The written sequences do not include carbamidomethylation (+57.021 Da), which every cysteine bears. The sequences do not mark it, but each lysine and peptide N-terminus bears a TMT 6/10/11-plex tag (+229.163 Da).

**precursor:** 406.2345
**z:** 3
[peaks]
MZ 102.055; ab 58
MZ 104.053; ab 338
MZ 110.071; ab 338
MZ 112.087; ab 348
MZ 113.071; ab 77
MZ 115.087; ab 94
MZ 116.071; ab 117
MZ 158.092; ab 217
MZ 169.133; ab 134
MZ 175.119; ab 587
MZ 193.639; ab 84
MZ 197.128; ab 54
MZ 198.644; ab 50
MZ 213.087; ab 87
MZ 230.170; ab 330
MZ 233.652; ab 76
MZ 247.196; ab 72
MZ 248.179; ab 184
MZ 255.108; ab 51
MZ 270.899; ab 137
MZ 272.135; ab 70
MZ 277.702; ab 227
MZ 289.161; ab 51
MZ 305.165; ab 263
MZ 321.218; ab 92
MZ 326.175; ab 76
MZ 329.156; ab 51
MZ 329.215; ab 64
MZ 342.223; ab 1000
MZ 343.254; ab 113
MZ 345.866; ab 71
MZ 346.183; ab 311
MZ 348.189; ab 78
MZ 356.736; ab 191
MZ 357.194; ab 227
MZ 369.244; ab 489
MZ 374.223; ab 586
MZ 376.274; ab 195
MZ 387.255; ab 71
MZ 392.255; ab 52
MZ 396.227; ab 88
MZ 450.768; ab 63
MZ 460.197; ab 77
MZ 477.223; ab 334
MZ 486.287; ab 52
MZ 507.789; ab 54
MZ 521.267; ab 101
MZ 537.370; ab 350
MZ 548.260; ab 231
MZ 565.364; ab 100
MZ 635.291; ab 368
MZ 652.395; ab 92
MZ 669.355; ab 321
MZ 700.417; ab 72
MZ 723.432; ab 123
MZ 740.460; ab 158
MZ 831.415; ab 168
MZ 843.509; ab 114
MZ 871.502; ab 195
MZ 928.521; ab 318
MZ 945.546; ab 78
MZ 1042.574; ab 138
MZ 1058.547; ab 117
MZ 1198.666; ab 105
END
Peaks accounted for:
y1	175.119
y2	289.161
y3	346.183
y4	477.223
y5	548.260
y6	635.291
y8	831.415
b1^2	193.639
b5	740.460
b6	871.502
b7	928.521
b8	1042.574
y1-NH3	158.092
y2-NH3	272.135
y3-NH3	329.156
y4-NH3	460.197
b2-NH3^2	233.652
b3-NH3	565.364
b4-NH3	652.395
b5-NH3	723.432
a6	843.509
Imm-M	104.053
Imm-R-NH3	112.087
tag ion	230.170
Proposed peptide: RPVSAMGNR
How sure: 90%
Error: +8.8 ppm
Share of listed intensity explained: 42%
From protein: Kinesin-like protein (NEMVEDRAFT_v1g166826, A7S5X0)
Location: 603-611

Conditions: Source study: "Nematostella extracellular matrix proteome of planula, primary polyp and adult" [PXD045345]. Derived from Nematostella vectensis. Sample conditions: material: decellularized mesoglea (extracellular matrix). Proteolysis: trypsin. Instrument used: Q Exactive.